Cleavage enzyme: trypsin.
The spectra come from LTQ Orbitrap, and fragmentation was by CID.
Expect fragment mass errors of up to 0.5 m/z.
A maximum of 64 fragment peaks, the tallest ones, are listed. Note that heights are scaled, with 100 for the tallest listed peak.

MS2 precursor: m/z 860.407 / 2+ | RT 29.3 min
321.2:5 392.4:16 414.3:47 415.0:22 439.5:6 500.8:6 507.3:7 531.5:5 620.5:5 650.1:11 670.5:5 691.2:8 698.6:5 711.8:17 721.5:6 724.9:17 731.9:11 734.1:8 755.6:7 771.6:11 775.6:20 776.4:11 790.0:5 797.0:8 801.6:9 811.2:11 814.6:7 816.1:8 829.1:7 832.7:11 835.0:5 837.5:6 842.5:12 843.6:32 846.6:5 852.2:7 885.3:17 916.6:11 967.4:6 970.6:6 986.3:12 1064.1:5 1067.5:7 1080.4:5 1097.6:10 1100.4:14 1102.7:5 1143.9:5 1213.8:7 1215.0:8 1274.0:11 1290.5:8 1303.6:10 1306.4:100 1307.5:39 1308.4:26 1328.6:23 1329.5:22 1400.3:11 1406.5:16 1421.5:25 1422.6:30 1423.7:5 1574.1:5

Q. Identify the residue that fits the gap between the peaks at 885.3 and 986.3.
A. Observed difference: 101.0. Matching residue: threonine (T). Residue mass: 101.0.

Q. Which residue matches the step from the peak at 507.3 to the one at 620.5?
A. Spacing 113.2 -> leucine or isoleucine (L/I), residue mass 113.1.

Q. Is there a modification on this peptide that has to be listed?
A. Yes, this peptide carries propionamide on C14.

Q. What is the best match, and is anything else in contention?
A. VAKDPENMTNLDAC[Propionamide]K
Assignment confidence: high, 99%

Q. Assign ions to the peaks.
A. [(1306.4, "y11"), (414.3, "b4"), (1307.5, "y11 M+1"), (1421.5, "y12"), (1328.6, "b12"), (1329.5, "b12 M+1"), (775.6, "y13 2+"), (711.8, "y12 2+"), (885.3, "b8"), (1100.4, "b10"), (986.3, "b9"), (811.2, "y14 2+"), (734.1, "y6"), (507.3, "y4"), (321.2, "y2"), (1080.4, "y9"), (620.5, "y5")]

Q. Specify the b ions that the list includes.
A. b4, b8, b9, b10 and b12.